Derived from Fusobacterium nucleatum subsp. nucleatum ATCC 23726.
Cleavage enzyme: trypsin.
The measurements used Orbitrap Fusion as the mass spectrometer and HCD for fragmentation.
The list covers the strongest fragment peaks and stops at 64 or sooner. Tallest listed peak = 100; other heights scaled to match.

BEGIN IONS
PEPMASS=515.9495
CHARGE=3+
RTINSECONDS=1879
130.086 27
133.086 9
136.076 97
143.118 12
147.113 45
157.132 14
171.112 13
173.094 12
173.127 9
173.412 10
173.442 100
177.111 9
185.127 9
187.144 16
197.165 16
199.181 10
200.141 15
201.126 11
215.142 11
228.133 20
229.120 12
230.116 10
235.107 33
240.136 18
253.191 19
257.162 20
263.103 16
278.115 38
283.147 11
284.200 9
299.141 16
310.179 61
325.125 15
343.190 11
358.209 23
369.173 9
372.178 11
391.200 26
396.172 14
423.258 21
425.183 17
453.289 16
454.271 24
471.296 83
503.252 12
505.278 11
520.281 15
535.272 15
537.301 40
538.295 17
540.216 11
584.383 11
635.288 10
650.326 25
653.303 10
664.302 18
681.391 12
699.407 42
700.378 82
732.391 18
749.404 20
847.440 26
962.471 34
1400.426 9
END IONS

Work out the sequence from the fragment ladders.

The precursor ion at m/z 515.9495 carries charge 3+, so its neutral mass is 1544.827 Da.

From a start of water plus a proton (19.018), the y ions read from the C-terminal end:
y1 147.113: +128.095 = K
y2 310.179: +163.066 = Y
y3 423.258: +113.079 = L/I
y4 537.301: +114.043 = N
y5 700.378: +163.077 = Y
y6 847.440: +147.062 = F
y7 962.471: +115.031 = D
Interval from the last y ion to the full peptide (MH+): 583.36 = an open gap

Reading the b ions from the N-terminus, with a proton (1.007) as the start:
b2 257.162: +256.155 = maybe K + Q; order not shown
b3 358.209: +101.047 = T
b4 471.296: +113.087 = L/I
b5 584.383: +113.087 = L/I
b6 699.407: +115.024 = D

What the steps support is (256.155 Da)TLLDFYNLYK; they leave the rest open. Leu and Ile weigh the same, so both are written L.

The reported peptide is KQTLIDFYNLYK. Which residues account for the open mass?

- KQ: calculated 256.154, observed 256.155
Its calculated mass is 1544.824 Da, and the precursor gives 1544.827.

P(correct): 99%
Assignments:
147.11 → y1
310.18 → y2
423.26 → y3
537.30 → y4
700.38 → y5
847.44 → y6
962.47 → y7
257.16 → b2
358.21 → b3
471.30 → b4
584.38 → b5
699.41 → b6
505.28 → b8 2+
130.09 → y1-NH3
520.28 → y4-NH3
240.14 → b2-NH3
453.29 → b4-H2O
454.27 → b4-NH3
681.39 → b6-H2O
187.14 → internal-TL-CO
200.14 → internal-NL-CO
201.13 → internal-ID-CO
215.14 → internal-TL
228.13 → internal-NL
229.12 → internal-ID
230.12 → internal-QT
235.11 → internal-DF-CO
263.10 → internal-DF
278.12 → internal-YN
391.20 → internal-YNL
425.18 → internal-FYN
540.22 → internal-DFYN
136.08 → Imm-Y